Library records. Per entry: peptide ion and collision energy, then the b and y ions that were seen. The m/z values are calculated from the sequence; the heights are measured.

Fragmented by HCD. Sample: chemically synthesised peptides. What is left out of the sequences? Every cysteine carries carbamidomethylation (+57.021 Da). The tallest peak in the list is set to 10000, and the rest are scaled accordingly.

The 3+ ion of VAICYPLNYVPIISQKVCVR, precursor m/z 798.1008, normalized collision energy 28
(171.113) 1636 [b2]
(175.119) 179 [y1]
(274.187) 63 [y2]
(284.197) 1288 [b3]
(434.218) 303 [y3]
(438.740) 110 [y7^2]
(444.228) 980 [b4]
(495.282) 115 [y8^2]
(533.286) 335 [y4]
(600.350) 1799 [y10^2]
(607.291) 804 [b5]
(649.884) 448 [y11^2]
(661.381) 161 [y5]
(731.416) 442 [y12^2]
(788.437) 803 [y13^2]
(789.440) 543 [y6]
(817.428) 127 [b7]
(844.979) 521 [y14^2]
(876.472) 727 [y7]
(893.506) 10000 [y15^2]
(931.471) 320 [b8]
(975.037) 3833 [y16^2]
(989.556) 318 [y8]
(1055.053) 2080 [y17^2]
(1094.534) 198 [b9]
(1102.640) 104 [y9]
(1111.595) 301 [y18^2]
(1147.113) 117 [y19^2]
(1193.602) 75 [b10]
(1199.693) 4700 [y10]
(1298.761) 481 [y11]
(1461.825) 182 [y12]
(1575.868) 146 [y13]

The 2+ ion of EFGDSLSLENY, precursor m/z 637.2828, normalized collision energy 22
(182.081) 8130 [y1]
(277.118) 628 [b2]
(296.124) 10000 [y2]
(425.167) 2678 [y3]
(449.167) 692 [b4]
(538.251) 2275 [y4]
(625.283) 4780 [y5]
(649.283) 3669 [b6]
(736.315) 1747 [b7]
(738.367) 640 [y6]
(825.399) 868 [y7]
(849.399) 4167 [b8]
(978.441) 5576 [b9]
(1092.484) 3035 [b10]

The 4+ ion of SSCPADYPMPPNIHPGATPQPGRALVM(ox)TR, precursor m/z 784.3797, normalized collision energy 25
(175.071) 65 [b2]
(175.119) 95 [y1]
(335.102) 459 [b3]
(432.155) 76 [b4]
(503.192) 157 [b5]
(523.284) 96 [y15^3]
(618.219) 222 [b6]
(621.343) 84 [y11^2]
(677.030) 199 [y19^3]
(709.381) 7070 [y20^3]
(753.061) 464 [y21^3]
(784.422) 6274 [y15^2]
(785.412) 10000 [y22^3]
(839.767) 1351 [y23^3]
(852.952) 512 [y16^2]
(878.109) 416 [y24^3]
(901.788) 148 [y25^3]
(909.494) 85 [y17^2]
(934.139) 1433 [y26^3]
(966.515) 159 [y18^2]
(987.467) 56 [b28^3]
(987.482) 56 [y27^3]
(1015.042) 350 [y19^2]
(1063.568) 935 [y20^2]
(1129.088) 107 [y21^2]
(1177.615) 370 [y22^2]

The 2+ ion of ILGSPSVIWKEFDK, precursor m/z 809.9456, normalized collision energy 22
(147.113) 793 [y1]
(227.175) 2852 [b2]
(262.140) 634 [y2]
(284.197) 741 [b3]
(371.229) 3242 [b4]
(409.208) 956 [y3]
(538.251) 991 [y4]
(624.835) 4500 [y10^2]
(654.382) 851 [b7]
(666.346) 913 [y5]
(668.351) 2008 [y11^2]
(696.862) 10000 [y12^2]
(736.893) 583 [b13^2]
(753.404) 4714 [y13^2]
(767.466) 790 [b8]
(852.425) 1936 [y6]
(953.545) 409 [b9]
(965.509) 1865 [y7]
(1064.578) 534 [y8]
(1081.641) 329 [b10]
(1151.609) 522 [y9]
(1210.683) 585 [b11]
(1248.662) 7427 [y10]
(1335.694) 296 [y11]
(1357.751) 440 [b12]
(1392.716) 4697 [y12]
(1472.778) 970 [b13]
(1505.800) 221 [y13]

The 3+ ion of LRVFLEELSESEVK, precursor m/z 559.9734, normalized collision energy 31
(147.113) 1301 [y1]
(246.181) 1571 [y2]
(270.192) 334 [b2]
(315.210) 233 [b5^2]
(339.669) 432 [y6^2]
(369.261) 356 [b3]
(375.224) 380 [y3]
(379.732) 568 [b6^2]
(396.211) 396 [y7^2]
(444.253) 734 [b7^2]
(462.256) 2404 [y4]
(516.329) 2686 [b4]
(544.311) 271 [b9^2]
(591.298) 2330 [y5]
(629.413) 3650 [b5]
(678.330) 10000 [y6]
(758.456) 4307 [b6]
(791.415) 2998 [y7]
(887.499) 7979 [b7]
(920.457) 1415 [y8]
(1000.583) 535 [b8]
(1049.500) 291 [y9]
(1087.615) 95 [b9]

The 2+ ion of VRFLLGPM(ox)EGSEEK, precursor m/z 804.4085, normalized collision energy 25
(147.113) 4648 [y1]
(256.177) 2261 [b2]
(276.155) 7261 [y2]
(405.198) 786 [y3]
(492.230) 1049 [y4]
(516.329) 2561 [b4]
(549.251) 4558 [y5]
(629.413) 10000 [b5]
(666.834) 859 [b12^2]
(678.294) 948 [y6]
(686.435) 3694 [b6]
(731.356) 3054 [b13^2]
(922.382) 1063 [y8]
(979.404) 7207 [y9]
(1059.566) 3184 [b9]
(1092.488) 2109 [y10]
(1116.587) 820 [b10]
(1203.619) 952 [b11]
(1332.662) 5425 [b12]
(1352.640) 1260 [y12]
(1461.704) 2549 [b13]

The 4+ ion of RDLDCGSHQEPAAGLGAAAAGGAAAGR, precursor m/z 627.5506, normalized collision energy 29
(175.119) 539 [y1]
(232.140) 399 [y2]
(303.178) 820 [y3]
(315.670) 549 [y8^2]
(351.188) 223 [y9^2]
(374.215) 1017 [y4]
(386.707) 299 [y10^2]
(445.252) 757 [y5]
(498.885) 1089 [b14^3]
(500.246) 277 [b4]
(502.273) 3164 [y6]
(536.579) 1544 [b15^3]
(555.586) 7559 [b16^3]
(559.295) 10000 [y7]
(579.265) 3530 [b17^3]
(599.749) 540 [b10^2]
(602.944) 2417 [b18^3]
(626.623) 781 [b19^3]
(630.332) 5176 [y8]
(650.302) 485 [b20^3]
(669.310) 292 [b21^3]
(683.794) 710 [b12^2]
(701.369) 2930 [y9]
(719.312) 1112 [b13^2]
(747.823) 6123 [b14^2]
(772.406) 1208 [y10]
(784.365) 294 [y26^3]
(804.365) 1865 [b15^2]
(832.876) 6514 [b16^2]
(868.394) 3389 [b17^2]
(900.465) 331 [y12]
(903.913) 1960 [b18^2]
(939.432) 584 [b19^2]